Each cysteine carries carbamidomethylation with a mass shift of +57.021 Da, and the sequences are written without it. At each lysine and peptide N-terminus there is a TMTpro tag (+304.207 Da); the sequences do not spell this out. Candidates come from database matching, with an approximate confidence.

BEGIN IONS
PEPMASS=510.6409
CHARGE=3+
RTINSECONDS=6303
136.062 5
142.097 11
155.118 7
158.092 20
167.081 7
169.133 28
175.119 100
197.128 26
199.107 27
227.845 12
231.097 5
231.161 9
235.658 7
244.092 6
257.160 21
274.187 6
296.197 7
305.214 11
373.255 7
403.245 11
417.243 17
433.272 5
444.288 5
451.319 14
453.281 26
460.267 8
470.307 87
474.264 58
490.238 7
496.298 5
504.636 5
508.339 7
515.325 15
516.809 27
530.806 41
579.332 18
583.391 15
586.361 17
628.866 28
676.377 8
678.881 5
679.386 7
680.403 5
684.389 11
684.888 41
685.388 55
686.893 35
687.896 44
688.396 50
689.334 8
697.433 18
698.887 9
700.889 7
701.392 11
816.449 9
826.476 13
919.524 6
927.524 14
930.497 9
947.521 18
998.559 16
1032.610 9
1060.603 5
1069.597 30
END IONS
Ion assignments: 175.119: y1, 274.187: y2, 373.255: y3, 470.307: y4, 235.658: y4^2, 583.391: y5, 697.433: y6, 826.476: y7, 927.524: y8, 998.559: y9, 1069.597: y10, 231.161: b1^2, 417.243: b5^2, 947.521: b6, 474.264: b6^2, 1060.603: b7, 530.806: b7^2, 579.332: b8^2, 628.866: b9^2, 158.092: y1-17, 257.160: y2-17, 453.281: y4-17, 680.403: y6-17, 515.325: b2-17, 586.361: b3-17, 816.449: b5-17, 930.497: b6-17, 919.524: a6, 1032.610: a7, 504.636: precursor-18^3, 169.133: int PV-28, 197.128: int PV, 231.097: int TE, 244.092: int EN, 296.197: int PVV, 305.214: intact tag
First choice: RAATENIPVVR
P(correct): 0.99
Competing matches: nothing close
Mods: only the fixed ones
Elemental formula: C60[13C]7H117N19[15N]2O19
Calculated monoisotopic mass: 1528.9010 Da
Precursor error: -0.1 ppm
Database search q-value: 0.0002
Organism: Homo sapiens
Observed mass: 1528.901 Da

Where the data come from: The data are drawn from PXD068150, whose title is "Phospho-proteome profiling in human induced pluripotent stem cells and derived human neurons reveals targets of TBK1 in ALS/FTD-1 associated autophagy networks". Species sampled: Homo sapiens. The sample: method: TMTpro 18-plex, Orbitrap HCD MS2. The digest was prepared with trypsin. Fragmentation | HCD.